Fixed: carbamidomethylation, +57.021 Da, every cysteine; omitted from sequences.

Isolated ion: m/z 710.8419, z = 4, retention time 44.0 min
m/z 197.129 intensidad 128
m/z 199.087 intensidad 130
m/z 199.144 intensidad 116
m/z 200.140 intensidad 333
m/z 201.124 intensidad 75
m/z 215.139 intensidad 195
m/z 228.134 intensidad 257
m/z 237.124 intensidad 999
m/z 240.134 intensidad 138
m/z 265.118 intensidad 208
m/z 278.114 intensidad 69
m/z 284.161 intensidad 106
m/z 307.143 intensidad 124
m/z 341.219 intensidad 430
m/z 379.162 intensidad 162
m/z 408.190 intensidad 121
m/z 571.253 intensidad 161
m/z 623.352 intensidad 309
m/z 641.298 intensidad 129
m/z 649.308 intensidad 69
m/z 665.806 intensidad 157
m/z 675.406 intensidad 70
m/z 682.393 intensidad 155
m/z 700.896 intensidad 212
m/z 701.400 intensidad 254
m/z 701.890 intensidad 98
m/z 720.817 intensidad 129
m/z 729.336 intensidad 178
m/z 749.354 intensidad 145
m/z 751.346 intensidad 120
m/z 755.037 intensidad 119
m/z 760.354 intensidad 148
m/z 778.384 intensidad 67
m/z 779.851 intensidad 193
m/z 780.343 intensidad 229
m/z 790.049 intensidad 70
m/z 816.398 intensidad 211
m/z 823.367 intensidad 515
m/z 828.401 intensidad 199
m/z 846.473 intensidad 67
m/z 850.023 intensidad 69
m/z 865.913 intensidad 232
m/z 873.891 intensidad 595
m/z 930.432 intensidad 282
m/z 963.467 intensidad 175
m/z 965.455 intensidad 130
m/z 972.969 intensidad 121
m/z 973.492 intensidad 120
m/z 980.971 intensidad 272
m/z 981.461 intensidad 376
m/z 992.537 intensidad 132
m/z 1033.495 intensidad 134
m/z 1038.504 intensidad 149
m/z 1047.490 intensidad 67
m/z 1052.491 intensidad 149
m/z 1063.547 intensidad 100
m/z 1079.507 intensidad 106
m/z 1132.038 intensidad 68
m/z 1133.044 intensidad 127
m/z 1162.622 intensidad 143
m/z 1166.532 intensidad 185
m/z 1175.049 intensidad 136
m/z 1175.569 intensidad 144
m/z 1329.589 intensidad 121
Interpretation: TYNLSSTLTLTSTQYNSHKEYTCK
Posterior probability: 99%
Other candidates: none close
Calculated mass: 2839.3334 Da; Cleavages seen: 17 of 23; Neutral mass: 2839.338 Da; Termini: one end was not made by the enzyme
Assigned peaks:
m/z 197.129 intensidad 128 int TL-18
m/z 199.087 intensidad 130 ?
m/z 199.144 intensidad 116 ?
m/z 200.140 intensidad 333 int NL-28
m/z 201.124 intensidad 75 int LS
m/z 215.139 intensidad 195 int TL
m/z 228.134 intensidad 257 int NL
m/z 237.124 intensidad 999 a_2
m/z 240.134 intensidad 138 ?
m/z 265.118 intensidad 208 b_2
m/z 278.114 intensidad 69 int YN
m/z 284.161 intensidad 106 ?
m/z 307.143 intensidad 124 y_2
m/z 341.219 intensidad 430 ?
m/z 379.162 intensidad 162 b_3
m/z 408.190 intensidad 121 y_3
m/z 571.253 intensidad 161 y_4
m/z 623.352 intensidad 309 ?
m/z 641.298 intensidad 129 ?
m/z 649.308 intensidad 69 ?
m/z 665.806 intensidad 157 ?
m/z 675.406 intensidad 70 ?
m/z 682.393 intensidad 155 ?
m/z 700.896 intensidad 212 ?
m/z 701.400 intensidad 254 ?
m/z 701.890 intensidad 98 ?
m/z 720.817 intensidad 129 y_11-17^2
m/z 729.336 intensidad 178 y_11^2
m/z 749.354 intensidad 145 b_7-18
m/z 751.346 intensidad 120 ?
m/z 755.037 intensidad 119 ?
m/z 760.354 intensidad 148 ?
m/z 778.384 intensidad 67 ?
m/z 779.851 intensidad 193 y_12^2
m/z 780.343 intensidad 229 ?
m/z 790.049 intensidad 70 ?
m/z 816.398 intensidad 211 ?
m/z 823.367 intensidad 515 y_13^2
m/z 828.401 intensidad 199 y_6
m/z 846.473 intensidad 67 ?
m/z 850.023 intensidad 69 ?
m/z 865.913 intensidad 232 ?
m/z 873.891 intensidad 595 y_14^2
m/z 930.432 intensidad 282 y_15^2
m/z 963.467 intensidad 175 b_9-18
m/z 965.455 intensidad 130 y_7
m/z 972.969 intensidad 121 ?
m/z 973.492 intensidad 120 ?
m/z 980.971 intensidad 272 y_16^2
m/z 981.461 intensidad 376 ?
m/z 992.537 intensidad 132 ?
m/z 1033.495 intensidad 134 ?
m/z 1038.504 intensidad 149 ?
m/z 1047.490 intensidad 67 ?
m/z 1052.491 intensidad 149 y_8
m/z 1063.547 intensidad 100 ?
m/z 1079.507 intensidad 106 y_18-17^2
m/z 1132.038 intensidad 68 ?
m/z 1133.044 intensidad 127 ?
m/z 1162.622 intensidad 143 ?
m/z 1166.532 intensidad 185 y_9
m/z 1175.049 intensidad 136 y_20^2
m/z 1175.569 intensidad 144 ?
m/z 1329.589 intensidad 121 y_10

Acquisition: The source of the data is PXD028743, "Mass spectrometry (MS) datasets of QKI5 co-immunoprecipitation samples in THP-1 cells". The analysed material came from Homo sapiens. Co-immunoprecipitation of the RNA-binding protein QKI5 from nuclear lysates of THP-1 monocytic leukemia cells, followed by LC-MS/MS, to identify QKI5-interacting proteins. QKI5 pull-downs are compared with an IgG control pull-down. Experimental condition: strain: THP-1; material: nuclear lysate; treatment: anti-QKI5 immunoprecipitation. Cleaved with trypsin. Acquired on Q Exactive with HCD.